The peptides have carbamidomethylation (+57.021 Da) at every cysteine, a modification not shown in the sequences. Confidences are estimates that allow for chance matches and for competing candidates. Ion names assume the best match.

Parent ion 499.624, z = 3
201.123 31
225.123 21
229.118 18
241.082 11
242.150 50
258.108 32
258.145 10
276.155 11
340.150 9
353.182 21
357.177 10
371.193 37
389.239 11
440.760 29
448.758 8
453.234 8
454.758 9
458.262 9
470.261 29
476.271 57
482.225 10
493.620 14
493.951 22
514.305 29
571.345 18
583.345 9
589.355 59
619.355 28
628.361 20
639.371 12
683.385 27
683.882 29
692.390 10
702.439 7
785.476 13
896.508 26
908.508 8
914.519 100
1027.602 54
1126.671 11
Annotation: 201.123 -> LS internal, 225.123 -> b2-17, 229.118 -> EV internal, 242.150 -> b2, 258.108 -> QE internal, 258.145 -> y2-18, 276.155 -> y2, 353.182 -> b3-18, 357.177 -> QEV internal, 371.193 -> b3, 389.239 -> y3, 448.758 -> y8-18^2, 453.234 -> b4-17, 458.262 -> y4-18, 470.261 -> b4, 476.271 -> y4, 493.620 -> parent-18^3, 493.951 -> parent-17^3, 514.305 -> y9^2, 571.345 -> y5-18, 583.345 -> b5, 589.355 -> y5, 619.355 -> y11-18^2, 628.361 -> y11^2, 683.385 -> y12-18^2, 683.882 -> y12-17^2, 692.390 -> y12^2, 702.439 -> y6, 785.476 -> y7, 896.508 -> y8-18, 908.508 -> b8, 914.519 -> y8, 1027.602 -> y9, 1126.671 -> y10
Plausible peptides: {"LQEVIET[Dehydrated]LLSLEK": 0.85}
PTMs: dehydration on T7
Elemental formula: C68H117N15O22
Bond coverage: 11 of 12
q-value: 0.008
Protein: 26S proteasome non-ATPase regulatory subunit 12 (PSMD12, O00232)
Location: 40-52
Protein's organism: Homo sapiens

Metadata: Sample species: Homo sapiens. Experimental condition: treatment: in situ SDA crosslinking with UV; fraction: SEC fraction 7. The proteins were cleaved with trypsin. Instrument = Orbitrap Eclipse.